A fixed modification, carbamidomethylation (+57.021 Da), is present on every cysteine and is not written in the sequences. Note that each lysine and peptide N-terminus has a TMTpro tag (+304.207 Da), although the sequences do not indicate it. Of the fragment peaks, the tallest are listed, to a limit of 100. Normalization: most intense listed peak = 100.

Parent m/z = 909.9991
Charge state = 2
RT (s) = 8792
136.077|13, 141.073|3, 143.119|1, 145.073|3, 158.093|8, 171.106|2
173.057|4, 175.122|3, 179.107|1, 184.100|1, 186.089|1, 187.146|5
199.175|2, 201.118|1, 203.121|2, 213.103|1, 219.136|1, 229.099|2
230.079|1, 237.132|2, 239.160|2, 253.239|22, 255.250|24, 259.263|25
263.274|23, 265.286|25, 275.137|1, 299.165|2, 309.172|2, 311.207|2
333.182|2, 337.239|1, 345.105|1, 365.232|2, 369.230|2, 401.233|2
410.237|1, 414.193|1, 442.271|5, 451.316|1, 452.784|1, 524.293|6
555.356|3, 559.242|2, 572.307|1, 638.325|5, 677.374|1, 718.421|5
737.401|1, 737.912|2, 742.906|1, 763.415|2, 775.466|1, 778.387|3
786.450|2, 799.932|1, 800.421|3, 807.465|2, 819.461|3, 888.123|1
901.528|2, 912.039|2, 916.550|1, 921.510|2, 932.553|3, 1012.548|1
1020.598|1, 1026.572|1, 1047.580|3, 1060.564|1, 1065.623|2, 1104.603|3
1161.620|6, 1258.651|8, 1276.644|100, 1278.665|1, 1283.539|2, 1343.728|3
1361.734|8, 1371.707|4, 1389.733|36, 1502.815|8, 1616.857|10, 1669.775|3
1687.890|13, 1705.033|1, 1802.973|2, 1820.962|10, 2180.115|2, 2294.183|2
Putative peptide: HLYTLDGGDIINAL
Certainty: 99%
Next best: none in contention
Molecular formula: C76[13C]7H132N18[15N]2O25
Calculated mass: 1817.9848 Da
Share of listed intensity explained: 51%
Bond coverage: 13 of 13
Precursor neutral mass: 1817.984 Da
Termini: one end was not made by the enzyme
Matched peaks: 136.077 = immonium Y, 158.093 = int(NA-CO), 173.057 = int(DG), 186.089 = int(NA), 230.079 = int(DGG), 345.105 = int(DGGD), 442.271 = b1, 555.356 = b2, 572.307 = b8-H2O(2+), 718.421 = b3, 742.906 = b11-H2O(2+), 799.932 = b12-H2O(2+), 800.421 = b12-NH3(2+), 819.461 = b4, 932.553 = b5, 1047.580 = b6, 1104.603 = b7, 1161.620 = b8, 1258.651 = b9-H2O, 1276.644 = b9, 1361.734 = a10, 1371.707 = b10-H2O, 1389.733 = b10, 1502.815 = b11, 1616.857 = b12, 1687.890 = b13

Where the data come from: The material is from Cricetulus griseus. Protease for the digest: trypsin. Tandem mass spectra were obtained on timsTOF Pro.